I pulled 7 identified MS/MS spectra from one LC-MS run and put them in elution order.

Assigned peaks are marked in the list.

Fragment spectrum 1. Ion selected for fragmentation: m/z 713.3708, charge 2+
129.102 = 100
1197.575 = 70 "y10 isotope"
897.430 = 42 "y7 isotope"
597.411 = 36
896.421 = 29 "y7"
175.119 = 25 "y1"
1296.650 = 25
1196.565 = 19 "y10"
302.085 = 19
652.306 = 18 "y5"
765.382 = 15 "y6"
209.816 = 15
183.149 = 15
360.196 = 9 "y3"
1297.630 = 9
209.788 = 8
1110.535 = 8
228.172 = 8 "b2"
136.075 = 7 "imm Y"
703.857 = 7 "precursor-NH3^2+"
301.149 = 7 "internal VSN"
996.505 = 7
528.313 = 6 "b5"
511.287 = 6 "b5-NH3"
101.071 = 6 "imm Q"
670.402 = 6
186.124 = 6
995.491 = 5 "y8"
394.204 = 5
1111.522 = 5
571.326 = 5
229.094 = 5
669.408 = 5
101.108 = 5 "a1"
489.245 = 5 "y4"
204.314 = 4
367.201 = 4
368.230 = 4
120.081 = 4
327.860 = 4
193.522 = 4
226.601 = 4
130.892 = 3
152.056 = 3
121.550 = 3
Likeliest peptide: KVSNVMLYEQGR with an M+2 precursor, almost certain, 99%
Modifications: none | Cleavages seen: 8 of 11 | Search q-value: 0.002

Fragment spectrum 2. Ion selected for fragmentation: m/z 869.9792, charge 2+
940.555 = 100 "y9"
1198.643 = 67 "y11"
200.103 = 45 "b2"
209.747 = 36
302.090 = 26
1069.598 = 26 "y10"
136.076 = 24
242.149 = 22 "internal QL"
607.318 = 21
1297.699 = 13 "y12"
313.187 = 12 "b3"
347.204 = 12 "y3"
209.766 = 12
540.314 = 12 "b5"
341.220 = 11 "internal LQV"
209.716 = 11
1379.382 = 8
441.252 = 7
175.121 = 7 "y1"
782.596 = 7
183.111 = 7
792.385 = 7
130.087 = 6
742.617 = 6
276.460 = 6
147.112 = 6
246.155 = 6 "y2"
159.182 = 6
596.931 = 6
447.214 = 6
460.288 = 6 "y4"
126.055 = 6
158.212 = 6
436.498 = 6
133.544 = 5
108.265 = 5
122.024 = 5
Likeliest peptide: AQLQVEEPGQVVLTAR with an M+1 precursor, almost certain, 99%
Modifications: none | Cleavages seen: 10 of 15 | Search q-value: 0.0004

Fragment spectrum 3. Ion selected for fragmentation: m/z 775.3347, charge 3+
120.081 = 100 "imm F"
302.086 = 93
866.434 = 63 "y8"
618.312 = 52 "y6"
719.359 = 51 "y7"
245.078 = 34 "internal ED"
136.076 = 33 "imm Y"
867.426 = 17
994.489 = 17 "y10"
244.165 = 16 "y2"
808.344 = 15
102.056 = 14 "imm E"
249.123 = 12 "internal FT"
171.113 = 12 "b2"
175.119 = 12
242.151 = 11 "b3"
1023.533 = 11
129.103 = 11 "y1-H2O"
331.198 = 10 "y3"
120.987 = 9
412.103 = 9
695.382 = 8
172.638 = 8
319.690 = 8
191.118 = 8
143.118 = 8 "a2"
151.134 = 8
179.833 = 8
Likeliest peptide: VAAENC[+57.0215]YFEDEGAFTGETSPK with an M+2 precursor, highly likely, 90%
Modifications: carbamidomethylation on C6 | Cleavages seen: 8 of 20 | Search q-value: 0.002

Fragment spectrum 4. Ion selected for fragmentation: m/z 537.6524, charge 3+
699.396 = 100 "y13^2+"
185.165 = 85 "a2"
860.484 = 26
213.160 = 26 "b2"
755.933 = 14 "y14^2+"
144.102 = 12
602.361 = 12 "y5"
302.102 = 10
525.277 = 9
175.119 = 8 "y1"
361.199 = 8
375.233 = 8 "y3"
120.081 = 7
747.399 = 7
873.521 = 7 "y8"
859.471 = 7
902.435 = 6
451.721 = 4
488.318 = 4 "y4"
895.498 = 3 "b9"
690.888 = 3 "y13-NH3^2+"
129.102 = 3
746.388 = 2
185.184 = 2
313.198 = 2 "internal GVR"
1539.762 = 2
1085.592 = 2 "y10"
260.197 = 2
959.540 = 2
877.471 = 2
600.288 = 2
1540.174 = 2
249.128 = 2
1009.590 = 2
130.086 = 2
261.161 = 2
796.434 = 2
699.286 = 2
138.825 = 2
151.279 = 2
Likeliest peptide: VIGVRPDGTLNLSLR with an M+1 precursor, almost certain, 99%
Modifications: none | Cleavages seen: 9 of 14 | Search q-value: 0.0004

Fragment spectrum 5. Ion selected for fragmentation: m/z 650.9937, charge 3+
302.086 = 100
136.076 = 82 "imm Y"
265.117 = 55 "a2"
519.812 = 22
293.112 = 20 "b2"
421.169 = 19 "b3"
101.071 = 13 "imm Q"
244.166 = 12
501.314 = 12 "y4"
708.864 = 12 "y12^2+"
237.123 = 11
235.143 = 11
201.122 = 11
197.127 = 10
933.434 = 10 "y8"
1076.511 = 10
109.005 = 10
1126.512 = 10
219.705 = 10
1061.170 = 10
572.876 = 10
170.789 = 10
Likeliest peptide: YEQILQEIDDMAPTRK with an M+1 precursor, highly likely, 90%
Modifications: none | Cleavages seen: 5 of 15 | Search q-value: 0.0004

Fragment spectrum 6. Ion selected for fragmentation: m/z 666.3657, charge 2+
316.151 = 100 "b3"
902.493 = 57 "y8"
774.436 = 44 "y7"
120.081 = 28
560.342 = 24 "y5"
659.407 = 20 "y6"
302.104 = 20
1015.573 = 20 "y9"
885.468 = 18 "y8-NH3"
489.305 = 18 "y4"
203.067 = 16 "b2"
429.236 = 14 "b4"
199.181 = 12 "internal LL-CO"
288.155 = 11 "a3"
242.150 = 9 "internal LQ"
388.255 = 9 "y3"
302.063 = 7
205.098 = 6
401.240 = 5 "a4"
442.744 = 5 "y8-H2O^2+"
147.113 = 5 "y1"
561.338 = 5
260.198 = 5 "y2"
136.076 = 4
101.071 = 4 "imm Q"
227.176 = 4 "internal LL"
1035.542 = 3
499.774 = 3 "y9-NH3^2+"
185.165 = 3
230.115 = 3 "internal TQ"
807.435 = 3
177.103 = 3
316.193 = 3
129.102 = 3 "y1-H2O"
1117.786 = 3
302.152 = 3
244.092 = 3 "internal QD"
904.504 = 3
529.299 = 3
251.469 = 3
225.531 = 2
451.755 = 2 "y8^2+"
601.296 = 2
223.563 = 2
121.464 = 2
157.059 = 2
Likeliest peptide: SDLLQDVATQLK with an M+1 precursor, almost certain, 99%
Modifications: none | Cleavages seen: 10 of 11 | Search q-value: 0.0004

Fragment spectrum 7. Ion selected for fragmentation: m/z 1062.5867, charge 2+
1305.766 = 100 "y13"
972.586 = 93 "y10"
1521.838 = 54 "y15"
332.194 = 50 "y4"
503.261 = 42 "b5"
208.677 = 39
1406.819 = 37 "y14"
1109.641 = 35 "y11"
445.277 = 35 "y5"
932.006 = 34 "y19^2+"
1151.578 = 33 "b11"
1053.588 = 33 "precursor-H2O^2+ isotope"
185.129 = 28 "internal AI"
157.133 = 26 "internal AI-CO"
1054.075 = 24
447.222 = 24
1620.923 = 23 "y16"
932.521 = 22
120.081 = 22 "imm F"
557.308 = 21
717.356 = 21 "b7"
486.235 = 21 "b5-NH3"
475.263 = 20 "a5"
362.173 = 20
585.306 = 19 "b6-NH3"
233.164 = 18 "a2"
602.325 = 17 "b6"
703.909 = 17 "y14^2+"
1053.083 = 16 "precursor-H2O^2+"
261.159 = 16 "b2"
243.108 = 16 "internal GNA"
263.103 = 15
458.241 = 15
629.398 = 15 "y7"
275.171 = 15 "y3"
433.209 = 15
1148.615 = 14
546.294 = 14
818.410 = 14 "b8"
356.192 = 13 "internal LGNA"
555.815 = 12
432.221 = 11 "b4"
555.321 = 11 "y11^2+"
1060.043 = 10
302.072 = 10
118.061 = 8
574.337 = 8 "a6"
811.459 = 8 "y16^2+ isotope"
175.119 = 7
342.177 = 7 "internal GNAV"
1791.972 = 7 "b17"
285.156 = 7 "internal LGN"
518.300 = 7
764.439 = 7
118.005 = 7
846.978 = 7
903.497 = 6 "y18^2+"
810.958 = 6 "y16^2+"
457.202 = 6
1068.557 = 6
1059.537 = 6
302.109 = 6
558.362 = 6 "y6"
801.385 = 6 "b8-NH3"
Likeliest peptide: FLGNAVDTPVHPFVAILGGAK with an M+1 precursor, almost certain, 99%
Modifications: none | Cleavages seen: 14 of 20 | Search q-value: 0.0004

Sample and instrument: Sample details: organism: Liquorilactobacillus hordei; strain: TMW 1.1822; material: whole culture cells; treatment: none (single culture); time: 10 hour; medium: water kefir medium. Protease for the digest: trypsin. The fragmentation method was HCD, and the measurements were made on Q Exactive HF.